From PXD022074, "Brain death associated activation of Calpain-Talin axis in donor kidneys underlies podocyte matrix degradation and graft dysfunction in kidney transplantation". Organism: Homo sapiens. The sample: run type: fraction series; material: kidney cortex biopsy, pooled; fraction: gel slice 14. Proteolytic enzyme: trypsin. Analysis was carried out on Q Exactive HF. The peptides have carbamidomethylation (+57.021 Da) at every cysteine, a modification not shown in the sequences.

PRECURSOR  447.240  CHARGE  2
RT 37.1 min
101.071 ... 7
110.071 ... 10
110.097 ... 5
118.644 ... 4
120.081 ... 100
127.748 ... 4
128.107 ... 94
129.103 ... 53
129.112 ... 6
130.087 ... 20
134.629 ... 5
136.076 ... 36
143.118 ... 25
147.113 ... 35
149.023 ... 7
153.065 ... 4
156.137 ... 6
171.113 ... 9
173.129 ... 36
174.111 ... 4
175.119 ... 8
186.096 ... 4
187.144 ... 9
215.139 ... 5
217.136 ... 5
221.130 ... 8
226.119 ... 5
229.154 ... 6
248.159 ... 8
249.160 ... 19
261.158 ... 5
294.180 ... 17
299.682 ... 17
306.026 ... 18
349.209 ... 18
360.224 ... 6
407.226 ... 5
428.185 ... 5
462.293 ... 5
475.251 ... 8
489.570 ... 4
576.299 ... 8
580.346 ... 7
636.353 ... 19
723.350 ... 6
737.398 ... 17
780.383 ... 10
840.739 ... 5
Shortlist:
* LGFTDVNK (confidence 99%)
Mods: none | Calculated monoisotopic mass: 892.4654 Da | Intensity explained: 38% | Species: Homo sapiens
Peak annotations: 120.081: immonium F, 129.103: y1-18, 147.113: y1, 143.118: a2, 130.087: y1-17, 780.383: y7, 171.113: b2, 576.299: y5, 475.251: y4, 360.224: y3, 261.158: y2